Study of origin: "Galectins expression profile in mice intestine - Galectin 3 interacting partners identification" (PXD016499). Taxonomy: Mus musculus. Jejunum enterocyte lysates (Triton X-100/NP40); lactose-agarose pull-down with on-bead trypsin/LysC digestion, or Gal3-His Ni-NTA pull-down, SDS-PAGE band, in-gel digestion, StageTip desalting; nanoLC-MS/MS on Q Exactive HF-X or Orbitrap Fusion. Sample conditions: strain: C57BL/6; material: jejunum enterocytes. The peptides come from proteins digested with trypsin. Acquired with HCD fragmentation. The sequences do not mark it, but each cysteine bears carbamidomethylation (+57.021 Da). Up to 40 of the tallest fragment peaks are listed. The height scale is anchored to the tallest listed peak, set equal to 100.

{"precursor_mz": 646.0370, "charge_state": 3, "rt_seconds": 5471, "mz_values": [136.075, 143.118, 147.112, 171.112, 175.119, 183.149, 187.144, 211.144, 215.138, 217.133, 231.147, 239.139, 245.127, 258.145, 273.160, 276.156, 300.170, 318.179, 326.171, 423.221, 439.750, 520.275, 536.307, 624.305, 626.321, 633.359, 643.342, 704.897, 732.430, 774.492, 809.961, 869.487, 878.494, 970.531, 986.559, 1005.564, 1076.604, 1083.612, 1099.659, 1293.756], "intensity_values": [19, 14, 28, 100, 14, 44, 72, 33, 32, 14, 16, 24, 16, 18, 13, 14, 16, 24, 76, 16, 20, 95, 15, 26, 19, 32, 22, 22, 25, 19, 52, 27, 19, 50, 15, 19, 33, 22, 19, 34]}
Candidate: [+42.0106]-KFPLDPLITHVLPFEK
ID confidence: 90%
Modifications: acetylation on the N-terminus
Monoisotopic mass: 1935.0870 Da
Bond coverage: 13 of 15
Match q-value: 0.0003
Protein match: Alcohol dehydrogenase 1 (Adh1, P00329)
Protein positions: 340-355
Taxon: Mus musculus
Measured neutral mass: 1935.089 Da
Residues the ladder does not order: P3-L4, P6-L7
Annotation: {"b1": 171.112, "y4": 520.275, "int(PLD)": 326.171, "int(IT-CO)": 187.144, "y14²⁺": 809.961, "y8": 970.531, "int(PL-CO)": 183.149, "y11": 1293.756, "int(PL)": 211.144, "y5": 633.359, "int(IT)": 215.138, "y1": 147.112, "y7": 869.487, "y6": 732.430, "b2": 318.179, "y9": 1083.612, "b5": 643.342, "y12²⁺": 704.897, "b5-NH3": 626.321, "y2-H2O": 258.145, "b2-H2O": 300.170, "y3": 423.221, "int(FP)": 245.127, "int(PLDPL)": 536.307, "y2": 276.156, "int(FP-CO)": 217.133, "a1": 143.118}